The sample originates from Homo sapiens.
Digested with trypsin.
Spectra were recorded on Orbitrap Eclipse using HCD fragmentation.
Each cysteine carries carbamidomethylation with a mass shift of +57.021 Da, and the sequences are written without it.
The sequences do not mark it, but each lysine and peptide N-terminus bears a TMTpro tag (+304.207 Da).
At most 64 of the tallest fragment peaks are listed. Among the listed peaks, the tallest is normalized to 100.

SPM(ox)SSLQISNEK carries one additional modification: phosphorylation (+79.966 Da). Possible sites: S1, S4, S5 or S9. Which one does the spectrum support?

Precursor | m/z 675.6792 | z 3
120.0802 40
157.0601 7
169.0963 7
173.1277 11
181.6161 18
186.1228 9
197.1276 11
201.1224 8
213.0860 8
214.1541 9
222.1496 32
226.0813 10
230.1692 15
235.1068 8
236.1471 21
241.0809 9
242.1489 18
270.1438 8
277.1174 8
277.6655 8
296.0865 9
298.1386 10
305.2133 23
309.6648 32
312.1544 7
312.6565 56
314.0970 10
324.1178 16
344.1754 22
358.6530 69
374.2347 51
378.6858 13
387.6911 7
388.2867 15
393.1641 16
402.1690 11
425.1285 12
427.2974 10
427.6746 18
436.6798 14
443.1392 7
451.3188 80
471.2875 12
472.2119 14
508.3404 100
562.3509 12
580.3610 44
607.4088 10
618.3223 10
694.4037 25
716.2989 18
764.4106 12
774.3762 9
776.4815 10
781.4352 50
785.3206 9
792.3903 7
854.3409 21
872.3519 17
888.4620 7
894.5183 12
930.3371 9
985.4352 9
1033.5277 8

The site is S1: S(ph)PM(ox)SSLQISNEK. Looking at b1 at 472.2119 and b3 at 716.2989, the match is with S1, not with S4. b1 at 472.2119 and b3 at 716.2989 will fit S1 but will not fit S5. The fragment evidence, b1 at 472.2119, b3 at 716.2989 and y4 at 781.4352, agrees with S1 but not with S9.

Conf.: firm, 99%
Matched peaks: 305.21 = cleaved tag, 451.32 = y1, 471.29 = b2-H3PO4, 472.21 = b1, 562.35 = y2-H2O, 580.36 = y2, 618.32 = b3-H3PO4, 694.40 = y3, 716.30 = b3, 764.41 = y4-NH3, 781.44 = y4, 785.32 = b4-H2O, 792.39 = b5-H3PO4, 872.35 = b5-H2O, 894.52 = y5, 985.44 = b6-H2O, 1033.53 = b7-H3PO4